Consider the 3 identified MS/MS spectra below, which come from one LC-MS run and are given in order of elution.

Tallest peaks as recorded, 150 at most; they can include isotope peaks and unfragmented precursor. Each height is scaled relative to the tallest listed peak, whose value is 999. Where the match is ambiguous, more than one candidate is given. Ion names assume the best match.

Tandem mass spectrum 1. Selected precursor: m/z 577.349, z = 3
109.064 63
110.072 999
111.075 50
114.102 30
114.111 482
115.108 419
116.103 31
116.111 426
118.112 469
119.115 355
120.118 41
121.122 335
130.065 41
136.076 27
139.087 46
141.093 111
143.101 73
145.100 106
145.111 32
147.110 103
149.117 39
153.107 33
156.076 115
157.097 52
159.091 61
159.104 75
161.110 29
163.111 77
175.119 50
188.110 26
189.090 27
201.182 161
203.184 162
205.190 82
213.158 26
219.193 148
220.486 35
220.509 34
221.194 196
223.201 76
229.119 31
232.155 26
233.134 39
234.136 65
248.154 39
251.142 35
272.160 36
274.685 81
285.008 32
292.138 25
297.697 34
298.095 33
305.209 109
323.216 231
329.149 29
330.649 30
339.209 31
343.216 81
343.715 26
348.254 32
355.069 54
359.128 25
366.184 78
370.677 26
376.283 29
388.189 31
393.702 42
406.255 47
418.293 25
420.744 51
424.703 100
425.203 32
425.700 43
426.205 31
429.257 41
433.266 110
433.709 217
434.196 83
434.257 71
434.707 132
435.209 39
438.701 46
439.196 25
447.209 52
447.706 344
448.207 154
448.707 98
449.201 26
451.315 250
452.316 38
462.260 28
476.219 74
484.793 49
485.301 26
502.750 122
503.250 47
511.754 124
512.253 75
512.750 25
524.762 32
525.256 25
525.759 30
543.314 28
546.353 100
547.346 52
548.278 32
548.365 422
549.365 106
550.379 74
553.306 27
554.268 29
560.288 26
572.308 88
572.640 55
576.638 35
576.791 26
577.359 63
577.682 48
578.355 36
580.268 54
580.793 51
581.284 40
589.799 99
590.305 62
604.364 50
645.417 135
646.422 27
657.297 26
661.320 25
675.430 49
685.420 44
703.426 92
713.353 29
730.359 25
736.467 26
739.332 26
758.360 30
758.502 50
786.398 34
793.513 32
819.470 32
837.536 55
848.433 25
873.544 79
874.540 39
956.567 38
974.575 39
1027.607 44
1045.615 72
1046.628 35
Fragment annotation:
451.32,y1 +K(itraq8)
548.37,y2 +P
274.69,y2++
685.42,y3 +H
343.22,y3++
429.26,y5++ +TA
543.31,y7++ +ID
433.27,b1 +(itraq8)-Q
546.35,b2 +I
645.42,b3 +V
758.50,b4 +I
974.58,b6 +DT
1045.62,b7 +A
420.74,y5-NH3++
956.57,b6-H2O
1027.61,b7-H2O
110.07,imm. H
305.21,tag ion
114.10,tag reporter
114.11,tag reporter
115.11,tag reporter
116.10,tag reporter
116.11,tag reporter
118.11,tag reporter
119.12,tag reporter
120.12,tag reporter
121.12,tag reporter
111.08,imm. H isotope
343.72,y3++ isotope
452.32,y1 isotope
549.37,y2 isotope
646.42,b3 isotope
Best hit: (itraq8)-QIVIDTAHPK(itraq8) (0.99)
Calculated mass: 1729.0348 Da
Cleavages seen: 9 of 9
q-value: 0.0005
Termini: one end was not made by the enzyme
Stretches of unproven order: none

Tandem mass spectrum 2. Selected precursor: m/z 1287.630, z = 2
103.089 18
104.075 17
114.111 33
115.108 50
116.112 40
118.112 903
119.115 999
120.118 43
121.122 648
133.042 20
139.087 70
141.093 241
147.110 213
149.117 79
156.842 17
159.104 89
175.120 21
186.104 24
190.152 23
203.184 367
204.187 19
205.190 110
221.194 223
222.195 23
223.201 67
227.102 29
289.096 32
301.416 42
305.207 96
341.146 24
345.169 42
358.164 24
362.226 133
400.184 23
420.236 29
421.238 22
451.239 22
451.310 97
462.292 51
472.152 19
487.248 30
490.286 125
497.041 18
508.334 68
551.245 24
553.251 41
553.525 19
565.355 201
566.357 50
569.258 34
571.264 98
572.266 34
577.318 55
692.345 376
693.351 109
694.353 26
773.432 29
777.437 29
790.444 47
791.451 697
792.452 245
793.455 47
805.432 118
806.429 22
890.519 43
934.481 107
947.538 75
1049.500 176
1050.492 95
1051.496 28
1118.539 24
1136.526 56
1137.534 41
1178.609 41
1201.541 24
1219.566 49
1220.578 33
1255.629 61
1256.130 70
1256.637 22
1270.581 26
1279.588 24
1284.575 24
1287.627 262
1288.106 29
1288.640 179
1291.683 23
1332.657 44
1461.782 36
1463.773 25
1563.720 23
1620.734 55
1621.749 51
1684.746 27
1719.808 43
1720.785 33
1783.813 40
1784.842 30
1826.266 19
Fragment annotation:
451.31,y1 +K(itraq8)
508.33,y2 +G
565.36,y3 +G
791.45,y5 +PE
890.52,y6 +V
947.54,y7 +G
1178.61,y9 +C(cam)A
1291.68,y10 +I
362.23,b1 +(itraq8)-G
490.29,b2 +Q
577.32,b3 +S
692.35,b4 +D
805.43,b5 +I
934.48,b6 +E
1049.50,b7 +D
1136.53,b8 +S
1684.75,b13
1783.81,b14 +V
773.43,y5-H2O
1118.54,b8-H2O
1219.57,b9-CH4SO
1563.72,b12-CH4SO
1620.73,b13-CH4SO
1719.81,b14-CH4SO
462.29,a2
777.44,a5
1255.63,prec-CH4SO++
1287.63,prec++
227.10,internal PE
289.10,internal C(cam)AG
133.04,imm. C(cam)
114.11,tag reporter
115.11,tag reporter
116.11,tag reporter
118.11,tag reporter
119.12,tag reporter
120.12,tag reporter
121.12,tag reporter
566.36,y3 isotope
693.35,b4 isotope
694.35,b4 2nd isotope
792.45,y5 isotope
793.46,y5 2nd isotope
806.43,b5 isotope
1137.53,b8 isotope
1220.58,b9-CH4SO isotope
1256.13,prec-CH4SO++ isotope
1256.64,prec-CH4SO++ 2nd isotope
1621.75,b13-CH4SO isotope
Best hit: (itraq8)-GQSDIEDSM(ox)IC(cam)AGVPEGGK(itraq8) (0.99)
Calculated mass: 2573.2563 Da
Cleavages seen: 16 of 18
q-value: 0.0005
Termini: one end was not made by the enzyme
Stretches of unproven order: C11-A12, P15-E16

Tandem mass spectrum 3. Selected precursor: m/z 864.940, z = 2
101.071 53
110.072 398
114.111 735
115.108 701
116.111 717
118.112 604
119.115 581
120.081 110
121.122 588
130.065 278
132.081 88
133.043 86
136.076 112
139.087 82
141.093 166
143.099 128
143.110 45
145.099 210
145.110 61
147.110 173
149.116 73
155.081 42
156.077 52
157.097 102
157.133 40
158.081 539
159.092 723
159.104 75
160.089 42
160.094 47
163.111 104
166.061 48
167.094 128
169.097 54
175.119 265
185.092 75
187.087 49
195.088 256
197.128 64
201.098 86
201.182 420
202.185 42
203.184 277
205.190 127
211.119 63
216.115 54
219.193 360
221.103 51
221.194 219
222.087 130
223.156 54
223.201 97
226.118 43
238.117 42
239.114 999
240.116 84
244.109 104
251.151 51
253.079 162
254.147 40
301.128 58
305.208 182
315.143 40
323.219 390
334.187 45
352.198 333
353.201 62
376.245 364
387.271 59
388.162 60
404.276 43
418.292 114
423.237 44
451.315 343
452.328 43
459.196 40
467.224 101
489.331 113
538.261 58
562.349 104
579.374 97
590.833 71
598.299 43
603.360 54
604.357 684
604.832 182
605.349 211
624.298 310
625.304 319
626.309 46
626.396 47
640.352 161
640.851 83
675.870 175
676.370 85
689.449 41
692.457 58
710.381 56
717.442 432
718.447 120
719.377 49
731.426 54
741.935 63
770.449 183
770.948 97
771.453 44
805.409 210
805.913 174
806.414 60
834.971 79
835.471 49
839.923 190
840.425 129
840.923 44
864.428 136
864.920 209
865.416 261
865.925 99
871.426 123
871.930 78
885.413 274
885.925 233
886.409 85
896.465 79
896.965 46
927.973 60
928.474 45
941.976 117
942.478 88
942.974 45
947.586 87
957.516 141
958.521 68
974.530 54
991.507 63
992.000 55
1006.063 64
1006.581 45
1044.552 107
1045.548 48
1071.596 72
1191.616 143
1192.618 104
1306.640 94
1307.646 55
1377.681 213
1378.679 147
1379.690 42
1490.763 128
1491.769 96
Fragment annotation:
175.12,y1 +R
731.43,y6
957.52,y8 +PE
1044.55,y9 +S
1191.62,y10 +F
1306.64,y11 +D
1377.68,y12 +A
1490.76,y13 +I
239.11,b2 +TH
352.20,b3 +I
423.24,b4 +A
538.26,b5 +D
805.41,y14-H2O++
221.10,b2-H2O
334.19,b3-H2O
211.12,a2
110.07,imm. H
159.09,imm. W
114.11,tag reporter
115.11,tag reporter
116.11,tag reporter
118.11,tag reporter
119.12,tag reporter
121.12,tag reporter
160.09,imm. W isotope
240.12,b2 isotope
353.20,b3 isotope
805.91,y14-H2O++ isotope
806.41,y14-H2O++ 2nd isotope
958.52,y8 isotope
1045.55,y9 isotope
1192.62,y10 isotope
1307.65,y11 isotope
1378.68,y12 isotope
1379.69,y12 2nd isotope
1491.77,y13 isotope
Best hit: THIADFSPEVAWVTR (0.99)
Calculated mass: 1727.8631 Da
Cleavages seen: 8 of 14
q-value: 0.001
From protein: Putative glutamyl-tRNA synthetase, cytoplasmic (C7M84_020511, A0A3R7P5C3)
Stretches of unproven order: T1-H2, P8-E9, V10-T14

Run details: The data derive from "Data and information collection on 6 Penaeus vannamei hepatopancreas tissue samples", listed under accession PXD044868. The sample material stems from Penaeus vannamei. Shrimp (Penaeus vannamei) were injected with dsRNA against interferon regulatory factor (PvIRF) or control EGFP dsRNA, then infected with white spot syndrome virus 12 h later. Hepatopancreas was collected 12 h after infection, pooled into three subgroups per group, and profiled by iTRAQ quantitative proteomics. Recorded for this sample: material: hepatopancreas; treatment: white spot syndrome virus infection; time: 12 h post infection. Peptides were produced with trypsin as the protease. Instrument used: Q Exactive HF.